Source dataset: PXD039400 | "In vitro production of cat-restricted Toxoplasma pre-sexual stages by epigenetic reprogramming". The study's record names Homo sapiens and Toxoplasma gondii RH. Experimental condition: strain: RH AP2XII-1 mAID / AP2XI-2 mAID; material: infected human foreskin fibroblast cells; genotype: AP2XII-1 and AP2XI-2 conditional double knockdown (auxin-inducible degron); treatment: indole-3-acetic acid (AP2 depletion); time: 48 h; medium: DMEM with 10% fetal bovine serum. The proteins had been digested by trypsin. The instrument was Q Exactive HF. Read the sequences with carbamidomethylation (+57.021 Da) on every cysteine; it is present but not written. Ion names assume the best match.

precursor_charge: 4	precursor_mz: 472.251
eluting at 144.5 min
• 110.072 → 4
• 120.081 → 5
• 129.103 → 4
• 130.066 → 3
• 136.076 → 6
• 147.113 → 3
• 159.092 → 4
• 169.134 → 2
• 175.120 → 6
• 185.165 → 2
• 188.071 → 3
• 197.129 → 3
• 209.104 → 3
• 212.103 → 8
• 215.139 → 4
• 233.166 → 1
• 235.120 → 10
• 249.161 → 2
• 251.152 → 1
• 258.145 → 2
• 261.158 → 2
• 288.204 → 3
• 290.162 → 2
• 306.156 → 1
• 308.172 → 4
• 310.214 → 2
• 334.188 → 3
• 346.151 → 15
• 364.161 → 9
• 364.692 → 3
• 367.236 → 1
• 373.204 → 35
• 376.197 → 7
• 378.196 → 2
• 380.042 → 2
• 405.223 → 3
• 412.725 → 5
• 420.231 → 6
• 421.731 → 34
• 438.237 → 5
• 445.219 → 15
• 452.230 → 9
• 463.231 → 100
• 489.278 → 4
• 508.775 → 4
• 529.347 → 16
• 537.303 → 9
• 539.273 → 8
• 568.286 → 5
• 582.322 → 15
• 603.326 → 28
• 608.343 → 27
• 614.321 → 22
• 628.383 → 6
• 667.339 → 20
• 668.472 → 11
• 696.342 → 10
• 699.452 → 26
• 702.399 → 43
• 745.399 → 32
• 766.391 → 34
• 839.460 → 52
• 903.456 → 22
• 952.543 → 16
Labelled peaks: 110.072 is immonium H, 175.120 is y1, 235.120 is b2, 288.204 is y2, 346.151 is b3-H2O, 364.161 is b3, 420.231 is y7-CH4SO++, 445.219 is b4-H2O, 452.230 is y7++, 463.231 is b4, 508.775 is y8++, 582.322 is y10-CH4SO++, 603.326 is y5-CH4SO, 614.321 is y10++, 702.399 is y6-CH4SO, 766.391 is y6, 839.460 is y7-CH4SO, 903.456 is y7, 952.543 is y8-CH4SO
Possible peptides:
- HPEVPVPNLHVMM(ox)TLR	60%
- HPEVPVPNLHVM(ox)MTLR	35%
Localization is not certain.
Protein: Ribosomal protein RPS10 (BN1205_055450, B9PX63); Residues: 40-55; Neutral mass: 1884.975 Da